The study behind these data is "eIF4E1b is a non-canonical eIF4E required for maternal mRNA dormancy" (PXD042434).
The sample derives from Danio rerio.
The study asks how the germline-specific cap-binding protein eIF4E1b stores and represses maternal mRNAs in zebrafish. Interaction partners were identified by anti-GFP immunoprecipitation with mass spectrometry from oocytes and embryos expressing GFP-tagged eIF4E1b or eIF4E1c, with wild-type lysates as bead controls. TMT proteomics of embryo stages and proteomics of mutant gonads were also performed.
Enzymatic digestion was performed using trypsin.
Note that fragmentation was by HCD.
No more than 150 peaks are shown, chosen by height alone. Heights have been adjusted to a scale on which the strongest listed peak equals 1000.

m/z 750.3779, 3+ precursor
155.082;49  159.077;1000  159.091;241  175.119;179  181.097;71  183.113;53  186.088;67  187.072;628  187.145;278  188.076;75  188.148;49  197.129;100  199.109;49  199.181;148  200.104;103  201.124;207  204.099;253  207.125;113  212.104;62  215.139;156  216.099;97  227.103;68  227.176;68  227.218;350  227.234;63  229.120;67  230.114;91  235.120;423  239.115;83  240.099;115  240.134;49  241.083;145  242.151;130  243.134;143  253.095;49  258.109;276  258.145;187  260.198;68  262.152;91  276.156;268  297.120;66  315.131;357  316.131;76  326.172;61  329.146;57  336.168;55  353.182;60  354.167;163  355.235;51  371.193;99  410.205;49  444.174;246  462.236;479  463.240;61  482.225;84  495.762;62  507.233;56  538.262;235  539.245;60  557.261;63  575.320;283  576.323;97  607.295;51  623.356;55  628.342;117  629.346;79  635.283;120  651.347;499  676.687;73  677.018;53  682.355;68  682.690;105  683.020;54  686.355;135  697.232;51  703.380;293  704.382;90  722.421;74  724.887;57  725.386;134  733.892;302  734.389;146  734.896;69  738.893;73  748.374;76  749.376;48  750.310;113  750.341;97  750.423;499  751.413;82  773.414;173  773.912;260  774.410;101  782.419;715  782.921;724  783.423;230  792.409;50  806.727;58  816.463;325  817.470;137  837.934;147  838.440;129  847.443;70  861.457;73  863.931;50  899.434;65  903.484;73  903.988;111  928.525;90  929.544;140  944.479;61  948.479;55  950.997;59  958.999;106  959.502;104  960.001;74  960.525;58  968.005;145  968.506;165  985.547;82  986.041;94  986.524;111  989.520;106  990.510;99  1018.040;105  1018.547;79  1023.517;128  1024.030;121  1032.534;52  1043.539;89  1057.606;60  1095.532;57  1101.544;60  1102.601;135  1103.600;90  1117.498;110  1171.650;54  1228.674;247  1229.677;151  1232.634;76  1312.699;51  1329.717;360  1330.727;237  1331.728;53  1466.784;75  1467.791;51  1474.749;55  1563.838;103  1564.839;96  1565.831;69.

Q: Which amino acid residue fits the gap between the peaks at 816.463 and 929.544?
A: Spacing 113.081 -> leucine or isoleucine (L/I), residue mass 113.084.

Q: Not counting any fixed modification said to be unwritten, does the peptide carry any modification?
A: Modifications to report: none.

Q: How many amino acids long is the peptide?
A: Number of residues: 19.

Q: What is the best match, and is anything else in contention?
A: DAQELEPHTGNQLLQLWEK [almost certain, 99%]

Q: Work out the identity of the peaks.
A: 276.156 y2, 462.236 y3, 575.320 y4, 703.380 y5, 816.463 y6, 929.544 y7, 1057.606 y8, 1171.650 y9, 1228.674 y10, 1329.717 y11, 1466.784 y12, 733.892 y12²⁺, 1563.838 y13, 782.419 y13²⁺, 903.484 y15²⁺, 968.005 y16²⁺, 187.072 b2, 315.131 b3, 444.174 b4, 557.261 b5, 258.145 y2-H2O, 686.355 y5-NH3, 1312.699 y11-NH3, 724.887 y12-H2O²⁺, 725.386 y12-NH3²⁺, 773.414 y13-H2O²⁺, 773.912 y13-NH3²⁺, 837.934 y14-H2O²⁺, 958.999 y16-H2O²⁺, 1023.517 y17-NH3²⁺, 297.120 b3-H2O, 539.245 b5-H2O, 159.077 a2, 199.109 int. EP-CO, 199.181 int. LL-CO, 200.104 int. AQ, 207.125 int. PH-CO, 215.139 int. EL-CO, 227.103 int. EP, 227.176 int. LL, 230.114 int. QE-CO, 235.120 int. PH, 239.115 int. HT, 240.099 int. QE-H2O, 242.151 int. QL, 243.134 int. EL, 258.109 int. QE, 316.131 int. WE, 329.146 int. AQE, 336.168 int. PHT, 353.182 int. QEL-H2O, 355.235 int. QLL, 371.193 int. QEL, 507.233 int. PHTGN, 159.091 imm(W), 188.076 b2 M+1, 463.240 y3 M+1, 576.323 y4 M+1, 704.382 y5 M+1, 734.389 y12²⁺ M+1, 734.896 y12²⁺ M+2, 774.410 y13-NH3²⁺ M+1, 782.921 y13²⁺ M+1, 783.423 y13²⁺ M+2, 817.470 y6 M+1, 838.440 y14-H2O²⁺ M+1, 903.988 y15²⁺ M+1, 959.502 y16-H2O²⁺ M+1, 960.001 y16-H2O²⁺ M+2, 968.506 y16²⁺ M+1, 1229.677 y10 M+1, 1330.727 y11 M+1, 1331.728 y11 M+2, 1467.791 y12 M+1, 1564.839 y13 M+1, 1565.831 y13 M+2

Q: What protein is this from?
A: RNA helicase (ythdc2, A0A8M9Q954), residues 1362 to 1380.

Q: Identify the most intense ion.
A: The peak at m/z 159.077 comes from a2, that is, the first 2 residues (DA), charge 1+, minus CO.

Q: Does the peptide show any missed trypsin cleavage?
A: Zero missed sites.

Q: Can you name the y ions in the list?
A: y2, y3, y4, y5, y6, y7, y8, y9, y10, y11, y12, y13, y15 and y16.